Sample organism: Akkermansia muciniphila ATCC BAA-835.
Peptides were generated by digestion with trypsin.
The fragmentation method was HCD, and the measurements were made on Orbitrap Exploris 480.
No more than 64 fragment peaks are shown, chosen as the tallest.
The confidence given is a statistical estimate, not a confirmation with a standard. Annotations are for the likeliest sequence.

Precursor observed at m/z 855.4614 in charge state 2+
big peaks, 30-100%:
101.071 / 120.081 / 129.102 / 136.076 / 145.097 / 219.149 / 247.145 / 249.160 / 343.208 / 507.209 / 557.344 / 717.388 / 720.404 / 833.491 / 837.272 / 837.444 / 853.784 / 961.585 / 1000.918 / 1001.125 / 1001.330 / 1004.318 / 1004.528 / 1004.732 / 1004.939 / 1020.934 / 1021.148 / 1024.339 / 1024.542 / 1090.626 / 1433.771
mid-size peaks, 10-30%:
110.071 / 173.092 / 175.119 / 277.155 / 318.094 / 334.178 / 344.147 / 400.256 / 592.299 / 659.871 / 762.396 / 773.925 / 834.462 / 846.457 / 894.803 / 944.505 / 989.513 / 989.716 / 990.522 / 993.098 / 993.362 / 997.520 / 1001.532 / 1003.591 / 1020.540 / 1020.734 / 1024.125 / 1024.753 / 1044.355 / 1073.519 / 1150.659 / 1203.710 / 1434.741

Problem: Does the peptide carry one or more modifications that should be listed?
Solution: No, none.

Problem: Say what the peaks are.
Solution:
m/z 175.119: y1 +R
m/z 343.208: y3 +PA
m/z 557.344: y5 +TL
m/z 720.404: y6 +Y
m/z 833.491: y7 +L
m/z 961.585: y8 +K
m/z 1090.626: y9 +E
m/z 1203.710: y10 +I
m/z 659.871: y11 2+ +D
m/z 1433.771: y12 +D
m/z 717.388: y12 2+
m/z 773.925: y13 2+ +L
m/z 277.155: b2 +YL
m/z 507.209: b4 +DD
m/z 990.522: b8
m/z 249.160: a2
m/z 846.457: precursor-H2O 2+
m/z 344.147: internal LDD
m/z 136.076: imm(Y)

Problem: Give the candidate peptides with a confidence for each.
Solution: YLDDIEKLYTLPAR, very high, 99%
Another precursor seems to contribute: DDSLEFSFGAKLPVGK [z=2] - b3 318.094, y4 400.256, y10 1003.591, y11 1150.659